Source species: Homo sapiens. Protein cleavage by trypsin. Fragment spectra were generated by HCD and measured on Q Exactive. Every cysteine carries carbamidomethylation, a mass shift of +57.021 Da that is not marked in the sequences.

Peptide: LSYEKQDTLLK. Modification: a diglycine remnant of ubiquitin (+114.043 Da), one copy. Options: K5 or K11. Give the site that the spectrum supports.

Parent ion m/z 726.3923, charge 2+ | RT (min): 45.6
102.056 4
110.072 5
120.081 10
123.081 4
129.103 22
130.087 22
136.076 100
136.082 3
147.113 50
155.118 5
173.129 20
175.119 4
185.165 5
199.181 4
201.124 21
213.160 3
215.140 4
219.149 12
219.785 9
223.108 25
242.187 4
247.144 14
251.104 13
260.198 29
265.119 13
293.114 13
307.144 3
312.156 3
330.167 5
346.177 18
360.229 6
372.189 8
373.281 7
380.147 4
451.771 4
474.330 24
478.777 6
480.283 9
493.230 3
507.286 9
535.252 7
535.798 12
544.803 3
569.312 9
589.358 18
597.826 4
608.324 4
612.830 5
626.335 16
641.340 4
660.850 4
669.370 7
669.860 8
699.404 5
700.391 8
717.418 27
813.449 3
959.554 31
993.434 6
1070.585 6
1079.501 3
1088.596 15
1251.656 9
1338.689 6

There is a fit between y1+ at 147.113, y2+ at 260.198 and y6+ at 717.418 and K5, and none between y1+ at 147.113, y2+ at 260.198 and y6+ at 717.418 and K11. The modified residue is K5: LSYEK[GG]QDTLLK.

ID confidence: 0.99
Fragment assignments:
102.056: immonium E
129.103: y1-H2O+
130.087: y1-NH3+
136.076: immonium Y
147.113: y1+
173.129: a2+
201.124: b2+
215.140: internal-TL
223.108: internal-SY-CO
242.187: y2-H2O+
251.104: internal-SY
260.198: y2+
265.119: internal-YE-CO
293.114: internal-YE
312.156: internal-DTL-H2O
330.167: internal-DTL
346.177: b3-H2O+
372.189: internal-EK[GG]
373.281: y3+
380.147: internal-SYE
474.330: y4+
480.283: y7++
493.230: b4+
535.252: internal-YEK[GG]
535.798: y8-H2O++
544.803: y8++
589.358: y5+
626.335: y9++
660.850: y10-H2O++
699.404: y6-H2O+
700.391: y6-NH3+
717.418: y6+
959.554: y7+
1070.585: y8-H2O+
1079.501: b8+
1088.596: y8+
1251.656: y9+
1338.689: y10+